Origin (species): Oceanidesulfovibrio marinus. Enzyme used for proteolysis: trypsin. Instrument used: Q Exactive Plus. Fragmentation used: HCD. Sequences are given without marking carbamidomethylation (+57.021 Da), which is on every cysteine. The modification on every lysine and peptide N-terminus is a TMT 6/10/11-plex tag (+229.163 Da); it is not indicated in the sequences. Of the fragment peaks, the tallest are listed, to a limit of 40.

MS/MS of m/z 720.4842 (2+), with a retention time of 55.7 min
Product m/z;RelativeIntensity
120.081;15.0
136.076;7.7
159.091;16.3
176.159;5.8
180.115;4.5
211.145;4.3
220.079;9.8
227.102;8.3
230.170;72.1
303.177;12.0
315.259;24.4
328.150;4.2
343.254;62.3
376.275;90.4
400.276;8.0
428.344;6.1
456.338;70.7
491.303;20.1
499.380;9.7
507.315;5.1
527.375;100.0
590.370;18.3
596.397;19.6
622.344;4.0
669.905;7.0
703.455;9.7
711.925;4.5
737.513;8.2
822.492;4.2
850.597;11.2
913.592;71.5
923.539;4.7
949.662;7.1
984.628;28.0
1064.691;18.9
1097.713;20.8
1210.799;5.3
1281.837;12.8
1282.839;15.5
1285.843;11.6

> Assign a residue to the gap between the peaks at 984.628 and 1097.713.
For a gap of 113.085, the match is leucine or isoleucine (L/I), with residue mass 113.084.

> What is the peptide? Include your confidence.
LLAPLLVDK
Est. probability: 99%
Competing matches: -

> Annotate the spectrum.
376.275,y1 +K
491.303,y2 +D
590.370,y3 +V
703.455,y4 +L
913.592,y6 +PL
984.628,y7 +A
1097.713,y8 +L
343.254,b1 +L
456.338,b2 +L
527.375,b3 +A
737.513,b5 +PL
850.597,b6 +L
949.662,b7 +V
1064.691,b8 +D
315.259,a1
428.344,a2
499.380,a3
211.145,internal PL
230.170,whole tag

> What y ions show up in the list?
y1, y2, y3, y4, y6, y7 and y8.